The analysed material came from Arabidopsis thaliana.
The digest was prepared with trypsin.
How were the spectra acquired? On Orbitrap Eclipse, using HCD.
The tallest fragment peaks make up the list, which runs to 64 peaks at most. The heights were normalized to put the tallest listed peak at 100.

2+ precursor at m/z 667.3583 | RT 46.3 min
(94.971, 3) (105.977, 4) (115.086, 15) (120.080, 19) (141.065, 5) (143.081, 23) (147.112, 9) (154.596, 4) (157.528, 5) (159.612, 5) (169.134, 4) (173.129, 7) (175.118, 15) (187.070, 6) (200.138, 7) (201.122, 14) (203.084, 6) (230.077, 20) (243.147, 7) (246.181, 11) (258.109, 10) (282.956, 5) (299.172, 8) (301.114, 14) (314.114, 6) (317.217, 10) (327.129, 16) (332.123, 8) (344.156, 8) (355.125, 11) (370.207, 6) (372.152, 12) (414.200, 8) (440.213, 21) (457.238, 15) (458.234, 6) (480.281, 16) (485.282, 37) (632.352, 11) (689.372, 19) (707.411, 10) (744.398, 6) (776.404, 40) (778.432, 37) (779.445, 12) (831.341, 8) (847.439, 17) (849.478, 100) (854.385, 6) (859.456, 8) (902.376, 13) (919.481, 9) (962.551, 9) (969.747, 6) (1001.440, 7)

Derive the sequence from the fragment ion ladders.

The precursor, m/z 667.3583 with charge state 2+, has neutral mass 1332.702 Da.

y series from the C-terminal end, starting value H2O + H+ (19.018):
y1 147.112: +128.094 = K
y2 246.181: +99.069 = V
y3 317.217: +71.036 = A
y4 480.281: +163.064 = Y
y6 707.411: +227.130 = tentatively A + R, or L/I + N, or Q + V, order unknown
y7 778.432: +71.021 = A
y8 849.478: +71.046 = A
y9 962.551: +113.073 = L/I
Beyond the last y ion, up to the whole peptide (MH+): 371.16 = a gap of unknown composition

b ladder (N-terminus first), start = proton (1.007):
b2 143.081: +142.074 = a gap consistent with A + A
b3 258.109: +115.028 = D
b4 372.152: +114.043 = N

Putting the steps together: <gap 142.074>DNLAA<gap 227.130>YAVK. This is not a full sequence. I and L are not distinguished.

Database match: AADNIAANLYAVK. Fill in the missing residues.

- AA: calculated 142.074, observed 142.074
- NL: calculated 227.127, observed 227.130
Total: 1332.704 Da calculated, 1332.702 Da from the precursor.

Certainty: very strong, 99%
Fragment annotation: 147.112 (y1), 246.181 (y2), 317.217 (y3), 480.281 (y4), 707.411 (y6), 778.432 (y7), 849.478 (y8), 962.551 (y9), 143.081 (b2), 258.109 (b3), 372.152 (b4), 355.125 (b4-NH3), 115.086 (a2), 344.156 (a4), 299.172 (internal NIA), 301.114 (internal ADN), 370.207 (internal NIAA), 414.200 (internal ADNI)